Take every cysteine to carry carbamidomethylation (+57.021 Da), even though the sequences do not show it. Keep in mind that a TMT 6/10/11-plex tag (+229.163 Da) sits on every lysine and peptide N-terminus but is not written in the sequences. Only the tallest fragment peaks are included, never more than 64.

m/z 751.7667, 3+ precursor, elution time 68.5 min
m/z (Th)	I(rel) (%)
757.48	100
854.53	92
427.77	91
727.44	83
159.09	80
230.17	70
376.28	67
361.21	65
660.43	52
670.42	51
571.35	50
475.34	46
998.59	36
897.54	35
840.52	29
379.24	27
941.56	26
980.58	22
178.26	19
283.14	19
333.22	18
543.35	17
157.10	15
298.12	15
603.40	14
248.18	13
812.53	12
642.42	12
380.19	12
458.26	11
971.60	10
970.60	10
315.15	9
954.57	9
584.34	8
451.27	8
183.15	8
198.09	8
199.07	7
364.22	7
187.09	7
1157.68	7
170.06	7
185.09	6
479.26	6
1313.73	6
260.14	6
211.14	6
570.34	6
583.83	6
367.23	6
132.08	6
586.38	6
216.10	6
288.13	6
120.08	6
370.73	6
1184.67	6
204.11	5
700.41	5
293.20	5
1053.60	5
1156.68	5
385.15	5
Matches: {"MPIVGLGTWQSPPGQVK": "99%"}
Modified residues: only the fixed ones
Calculated mass: 2252.2757 Da
Precursor mass error: +1.1 ppm
Explained intensity: 89%
Cleavages seen: 16 of 16
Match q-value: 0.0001
Protein match: Aldose reductase-related protein 2 (AKR1B8, O08782)
Location: 13-29
Taxon: Cricetulus griseus
Stretches of unproven order: none
Peak annotations: y_1 = 376.28, y_2 = 475.34, y_3 = 603.40, y_4 = 660.43, y_5 = 757.48, y_5^2 = 379.24, y_6 = 854.53, y_6^2 = 427.77, y_7 = 941.56, b_1 = 361.21, b_2 = 458.26, b_3 = 571.35, b_4 = 670.42, b_5 = 727.44, b_6 = 840.52, b_7 = 897.54, b_8 = 998.59, b_9 = 1184.67, y_3-NH3 = 586.38, y_5-NH3^2 = 370.73, b_8-H2O = 980.58, a_1 = 333.22, a_3 = 543.35, a_4 = 642.42, a_6 = 812.53, a_8 = 970.60, a_9 = 1156.68, internal VG = 157.10, internal PI-CO = 183.15, internal SP = 185.09, internal QS-H2O = 198.09, internal PI = 211.14, internal QS = 216.10, internal TW-CO = 260.14, internal PGQ = 283.14, internal TW = 288.13, internal WQ = 315.15, internal PIVG = 367.23, internal PPGQ = 380.19, internal PPGQV = 479.26, immonium W = 159.09, whole tag = 230.17, a_8 M+1 = 971.60, a_9 M+1 = 1157.68

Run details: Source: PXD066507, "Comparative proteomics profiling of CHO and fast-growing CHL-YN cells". The specimen is from Cricetulus griseus. Experimental condition: tmt channels: CHO-K1-IgG cells, CHL-YN-IgG cells, lung tissue (triplicates); fraction: 24. Digestion protease: trypsin. Tandem mass spectra were obtained on Orbitrap Fusion Lumos by means of HCD fragmentation.